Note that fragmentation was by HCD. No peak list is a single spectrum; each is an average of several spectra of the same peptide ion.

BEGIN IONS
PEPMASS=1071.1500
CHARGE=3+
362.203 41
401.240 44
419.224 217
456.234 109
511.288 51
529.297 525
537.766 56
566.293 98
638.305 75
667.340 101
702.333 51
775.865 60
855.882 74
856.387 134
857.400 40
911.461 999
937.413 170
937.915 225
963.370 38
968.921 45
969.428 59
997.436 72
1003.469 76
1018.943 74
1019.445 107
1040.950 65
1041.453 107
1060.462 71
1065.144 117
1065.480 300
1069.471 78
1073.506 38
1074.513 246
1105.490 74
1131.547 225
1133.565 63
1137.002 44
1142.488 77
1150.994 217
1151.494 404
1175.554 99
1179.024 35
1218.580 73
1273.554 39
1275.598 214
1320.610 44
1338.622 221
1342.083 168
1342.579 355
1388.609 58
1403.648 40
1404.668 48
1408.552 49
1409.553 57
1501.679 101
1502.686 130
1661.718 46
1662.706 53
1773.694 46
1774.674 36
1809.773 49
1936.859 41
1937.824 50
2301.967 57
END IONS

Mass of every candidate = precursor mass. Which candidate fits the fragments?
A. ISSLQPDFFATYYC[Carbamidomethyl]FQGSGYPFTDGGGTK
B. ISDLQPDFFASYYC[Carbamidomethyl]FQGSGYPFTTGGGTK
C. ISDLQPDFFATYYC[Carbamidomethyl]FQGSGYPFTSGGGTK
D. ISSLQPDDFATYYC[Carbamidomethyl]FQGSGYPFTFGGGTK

Answer D: ISSLQPDDFATYYC[Carbamidomethyl]FQGSGYPFTFGGGTK.

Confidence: 99%
Assigned peaks: {"y4": 362.203, "b4": 401.240, "y5": 419.224, "y9^2+": 456.234, "b5-18": 511.288, "b5": 529.297, "y10^2+": 537.766, "y6": 566.293, "y13^2+": 638.305, "y7": 667.340, "y14^2+": 702.333, "y15^2+": 775.865, "y16^2+": 855.882, "y16^2+ 13C": 856.387, "y9": 911.461, "y17^2+": 937.413, "y17^2+ 13C": 937.915, "b9": 1003.469, "y18^2+": 1018.943, "y18^2+ 13C": 1019.445, "y19-18^2+": 1060.462, "p-18^3+": 1065.144, "p-17^3+": 1065.480, "y19^2+": 1069.471, "b10": 1074.513, "y11": 1131.547, "b11": 1175.554, "y12": 1218.580, "y13": 1275.598, "b12-18": 1320.610, "b12": 1338.622, "y24^2+": 1342.083, "y24^2+ 13C": 1342.579, "y14": 1403.648, "y14 13C": 1404.668, "b13": 1501.679, "b13 13C": 1502.686, "b14": 1661.718, "b14 13C": 1662.706}